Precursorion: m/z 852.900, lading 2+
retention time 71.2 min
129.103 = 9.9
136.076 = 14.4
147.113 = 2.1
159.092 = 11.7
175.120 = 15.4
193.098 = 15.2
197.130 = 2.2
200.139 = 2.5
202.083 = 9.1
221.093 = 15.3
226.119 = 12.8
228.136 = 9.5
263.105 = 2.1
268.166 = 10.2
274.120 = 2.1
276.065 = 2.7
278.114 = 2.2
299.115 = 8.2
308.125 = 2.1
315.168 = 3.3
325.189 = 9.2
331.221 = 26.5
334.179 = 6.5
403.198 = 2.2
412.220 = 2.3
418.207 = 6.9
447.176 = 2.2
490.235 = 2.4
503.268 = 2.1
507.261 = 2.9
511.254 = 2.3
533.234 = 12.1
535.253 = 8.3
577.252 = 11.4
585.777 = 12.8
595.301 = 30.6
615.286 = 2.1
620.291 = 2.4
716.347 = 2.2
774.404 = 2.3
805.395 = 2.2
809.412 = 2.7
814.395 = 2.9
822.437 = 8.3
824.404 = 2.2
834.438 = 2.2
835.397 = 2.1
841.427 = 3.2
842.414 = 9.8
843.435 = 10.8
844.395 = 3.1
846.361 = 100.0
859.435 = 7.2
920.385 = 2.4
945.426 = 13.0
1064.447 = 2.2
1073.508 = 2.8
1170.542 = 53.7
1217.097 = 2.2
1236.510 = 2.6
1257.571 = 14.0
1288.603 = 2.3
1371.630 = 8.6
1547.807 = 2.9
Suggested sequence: GYLNSPQVPTDDRDQ (99%)
PTMs: none
Formula: C71H109N21O28
Matched intensity: 64%
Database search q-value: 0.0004
Termini: one end was not made by the enzyme
Annotation: Imm-Y 136.076, a2 193.098, internal-VP 197.130, internal-LN-CO 200.139, internal-NS 202.083, b2 221.093, internal-PQ 226.119, internal-LN 228.136, internal-LNS 315.168, internal-PQV 325.189, b3 334.179, internal-LNSP 412.220, y3 418.207, a5 507.261, y4 533.234, b5 535.253, y10++ 585.777, b6-NH3 615.286, y11-H2O++ 620.291, b8-H2O 841.427, b8-NH3 842.414, prec-NH3++ 844.395, y7 846.361, b8 859.435, y8 945.426, y10 1170.542, y11 1257.571, y12 1371.630

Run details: Derived from Nematostella vectensis. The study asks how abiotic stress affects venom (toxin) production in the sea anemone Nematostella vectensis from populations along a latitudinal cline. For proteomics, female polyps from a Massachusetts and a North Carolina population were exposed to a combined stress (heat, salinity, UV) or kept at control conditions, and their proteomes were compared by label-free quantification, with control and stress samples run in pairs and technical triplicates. Sample conditions: material: whole polyps (3 females pooled); strain: North Carolina population; treatment: control (20 °C, normal conditions). enzyme=trypsin. Fragmentation by HCD; spectra measured on Q Exactive.